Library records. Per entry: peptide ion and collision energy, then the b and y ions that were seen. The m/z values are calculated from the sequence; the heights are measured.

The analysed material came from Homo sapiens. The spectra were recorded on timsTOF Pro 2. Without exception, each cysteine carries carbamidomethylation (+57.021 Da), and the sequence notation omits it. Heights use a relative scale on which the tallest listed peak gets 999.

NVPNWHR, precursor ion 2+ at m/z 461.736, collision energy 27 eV
(175.119,166) (y1)
(312.178,383) (y2)
(498.257,716) (y3)
(612.300,433) (y4)
(709.353,999) (y5)

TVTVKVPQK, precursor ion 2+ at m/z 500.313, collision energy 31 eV
(372.224,652) (y3)
(401.239,361) (b4)
(471.293,555) (y4)
(599.388,736) (y5)
(628.403,486) (b6)
(698.456,375) (y6)
(799.504,999) (y7)

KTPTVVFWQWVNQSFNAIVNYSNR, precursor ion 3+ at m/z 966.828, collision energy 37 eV
(289.162,714) (y2)
(376.194,558) (y3)
(468.749,986) (y8 2+)
(525.770,285) (y9 2+)
(527.319,597) (b5)
(539.257,908) (y4)
(626.387,441) (b6)
(637.340,337) (b10 2+)
(653.300,804) (y5)
(706.849,661) (y12 2+)
(743.896,350) (b12 2+)
(752.369,999) (y6)
(763.871,298) (y13 2+)
(773.456,143) (b7)
(807.925,298) (b13 2+)
(865.453,298) (y7)
(936.490,324) (y8)
(959.535,130) (b8)
(970.474,143) (y16 2+)
(1017.515,337) (b17 2+)
(1050.533,714) (y9)
(1063.514,130) (y17 2+)
(1074.057,597) (b18 2+)
(1087.594,311) (b9)
(1123.591,272) (b19 2+)
(1137.048,298) (y18 2+)
(1180.613,610) (b20 2+)
(1197.601,584) (y10)
(1262.145,350) (b21 2+)
(1284.633,363) (y11)
(1335.167,130) (y22 2+)
(1372.741,700) (b11)
(1526.735,272) (y13)
(1614.843,130) (b13)